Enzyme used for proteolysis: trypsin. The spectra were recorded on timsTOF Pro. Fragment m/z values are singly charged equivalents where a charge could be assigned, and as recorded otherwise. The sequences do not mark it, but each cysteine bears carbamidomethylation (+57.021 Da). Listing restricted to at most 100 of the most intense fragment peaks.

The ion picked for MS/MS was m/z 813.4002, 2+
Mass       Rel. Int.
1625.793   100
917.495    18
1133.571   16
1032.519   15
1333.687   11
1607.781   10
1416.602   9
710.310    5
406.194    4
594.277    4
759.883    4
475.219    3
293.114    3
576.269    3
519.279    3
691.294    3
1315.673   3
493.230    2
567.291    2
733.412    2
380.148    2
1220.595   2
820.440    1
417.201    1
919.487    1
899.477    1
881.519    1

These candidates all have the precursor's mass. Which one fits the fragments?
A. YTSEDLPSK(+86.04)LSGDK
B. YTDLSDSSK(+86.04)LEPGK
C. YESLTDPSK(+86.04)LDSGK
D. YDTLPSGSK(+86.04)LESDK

Answer: C, YESLTDPSK(+86.04)LDSGK. b and y ions that find a matching peak: 6 for A, 4 for B, 14 for C and 4 for D.

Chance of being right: 90%
Peak assignments: 293.114 = b(2)+, 380.148 = b(3)+, 406.194 = y(4)+, 417.201 = internal SLTD, 475.219 = b(4)-H2O+, 493.230 = b(4)+, 519.279 = y(5)+, 567.291 = y(10)++, 576.269 = b(5)-H2O+, 594.277 = b(5)+, 691.294 = b(6)-H2O+, 733.412 = y(6)+, 820.440 = y(7)+, 899.477 = y(8)-H2O+, 917.495 = y(8)+, 1032.519 = y(9)+, 1133.571 = y(10)+, 1220.595 = b(10)+, 1315.673 = y(12)-H2O+, 1333.687 = y(12)+, 1625.793 = p+